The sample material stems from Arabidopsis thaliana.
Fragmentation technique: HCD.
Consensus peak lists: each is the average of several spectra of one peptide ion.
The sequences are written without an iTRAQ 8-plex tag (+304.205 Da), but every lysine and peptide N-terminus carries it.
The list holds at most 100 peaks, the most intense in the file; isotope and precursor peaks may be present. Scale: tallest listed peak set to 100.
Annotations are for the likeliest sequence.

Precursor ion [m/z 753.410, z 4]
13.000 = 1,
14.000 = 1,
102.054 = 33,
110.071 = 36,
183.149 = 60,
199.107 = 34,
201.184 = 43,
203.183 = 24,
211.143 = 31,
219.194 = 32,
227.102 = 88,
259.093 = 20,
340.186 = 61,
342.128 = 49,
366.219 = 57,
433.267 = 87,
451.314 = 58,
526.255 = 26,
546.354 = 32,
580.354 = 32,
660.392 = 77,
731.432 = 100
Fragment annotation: 451.314 (y1 +K), 580.354 (y2 +E), 433.267 (b1 +Q), 546.354 (b2 +L), 660.392 (b3 +N), 731.432 (b4 +A), 183.149 (int(PL-CO)), 199.107 (int(PE-CO)), 211.143 (int(PL)), 227.102 (int(PE)), 259.093 (int(EE)), 340.186 (int(PLE)), 342.128 (int(DPE)), 102.054 (immonium E), 110.071 (immonium H)
Hits:
#1 QLNAPLEEVDPEIADIIEHEK [0.90]
Modified residues: only the fixed ones | Elemental formula: C119[13C]14H216N32[15N]2O44 | Calculated mass: 3009.6120 Da | Matched intensity: 81% | Organism: Arabidopsis thaliana | Stretches of unproven order: P5-H19